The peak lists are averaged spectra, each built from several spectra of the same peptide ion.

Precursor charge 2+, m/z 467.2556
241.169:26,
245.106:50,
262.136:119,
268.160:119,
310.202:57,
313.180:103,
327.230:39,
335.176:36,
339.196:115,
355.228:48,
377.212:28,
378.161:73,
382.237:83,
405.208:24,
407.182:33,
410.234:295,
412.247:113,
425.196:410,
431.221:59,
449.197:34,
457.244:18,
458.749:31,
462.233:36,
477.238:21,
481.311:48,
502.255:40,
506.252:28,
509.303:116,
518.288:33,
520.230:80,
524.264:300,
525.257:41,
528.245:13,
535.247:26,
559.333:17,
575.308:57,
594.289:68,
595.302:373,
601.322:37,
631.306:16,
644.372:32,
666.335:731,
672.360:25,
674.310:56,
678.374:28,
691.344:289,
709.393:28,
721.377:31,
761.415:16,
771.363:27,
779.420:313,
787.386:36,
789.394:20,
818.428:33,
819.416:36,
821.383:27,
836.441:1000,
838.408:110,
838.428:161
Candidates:
1) PGIAAVYDK	0.99
Elemental formula: C43H68N10O13; Calculated mass: 932.4967 Da; Share of listed intensity explained: 73%; Backbone bonds with an ion: 8 of 8; Stretches of unproven order: none
Explained peaks:
- 245.106: y2-NH3
- 262.136: y2
- 268.160: b3
- 313.180: int(GIAA)
- 339.196: b4
- 355.228: int(IAAV)
- 378.161: int(VYD)
- 382.237: a5
- 405.208: int(AAVY)
- 407.182: y3-H2O
- 410.234: b5
- 425.196: y3
- 449.197: int(AVYD)
- 481.311: a6
- 506.252: y4-H2O
- 509.303: b6
- 524.264: y4
- 595.302: y5
- 644.372: a7
- 666.335: y6
- 672.360: b7
- 761.415: y7-H2O
- 779.420: y7
- 787.386: b8
- 818.428: y8-H2O
- 819.416: y8-NH3
- 836.441: y8

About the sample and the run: Species of origin: Zea mays. Fragmentation was carried out by CID.